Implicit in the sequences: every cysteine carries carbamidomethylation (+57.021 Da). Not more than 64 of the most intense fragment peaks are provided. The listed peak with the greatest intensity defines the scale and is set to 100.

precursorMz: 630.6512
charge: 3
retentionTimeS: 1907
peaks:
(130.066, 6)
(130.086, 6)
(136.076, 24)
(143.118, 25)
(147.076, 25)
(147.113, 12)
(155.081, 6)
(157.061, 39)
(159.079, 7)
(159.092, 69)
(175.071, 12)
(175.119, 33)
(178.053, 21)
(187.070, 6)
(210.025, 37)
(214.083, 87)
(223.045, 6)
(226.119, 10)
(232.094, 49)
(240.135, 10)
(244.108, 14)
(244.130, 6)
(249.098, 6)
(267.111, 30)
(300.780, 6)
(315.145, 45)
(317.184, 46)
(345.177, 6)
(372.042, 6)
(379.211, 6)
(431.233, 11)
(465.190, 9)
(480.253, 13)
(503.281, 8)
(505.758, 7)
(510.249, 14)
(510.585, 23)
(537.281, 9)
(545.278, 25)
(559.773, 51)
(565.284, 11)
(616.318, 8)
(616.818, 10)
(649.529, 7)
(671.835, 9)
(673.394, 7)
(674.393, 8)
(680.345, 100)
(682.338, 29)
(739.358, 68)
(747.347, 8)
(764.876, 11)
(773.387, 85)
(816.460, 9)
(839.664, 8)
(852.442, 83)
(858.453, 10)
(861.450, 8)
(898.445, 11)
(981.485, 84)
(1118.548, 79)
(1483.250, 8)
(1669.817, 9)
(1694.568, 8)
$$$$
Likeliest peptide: SSGLWGAIHELGHNQQR (confident, 99%)
Mods: none
Formula: C81H124N28O25
Calculated monoisotopic mass: 1888.9292 Da
Intensity explained: 74%
Bonds covered: 13 of 16
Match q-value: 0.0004
Order not fixed by the main ion series: G6-A7
Assigned peaks: y1 = 175.119, y3 = 431.233, y4 = 545.278, y5 = 682.338, y6 = 739.358, y7 = 852.442, y8 = 981.485, y9 = 1118.548, y9++ = 559.773, y10++ = 616.318, y12++ = 680.345, y13++ = 773.387, b2 = 175.071, b3 = 232.094, b4 = 345.177, y12-NH3++ = 671.835, y13-NH3++ = 764.876, b2-H2O = 157.061, b3-H2O = 214.083, a2 = 147.076, a4 = 317.184, internal WG = 244.108, internal HE-H2O = 249.098, internal HE = 267.111, internal WGA = 315.145, internal GAIH = 379.211, immonium W = 159.092, y10++ isotope = 616.818

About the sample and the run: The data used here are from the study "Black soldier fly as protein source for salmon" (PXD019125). Origin (species): Salmo salar. The sample: material: skin mucus; time: 7 weeks of feeding. The protease used was trypsin. Mass spectrometer: Q Exactive. Fragmentation method: HCD.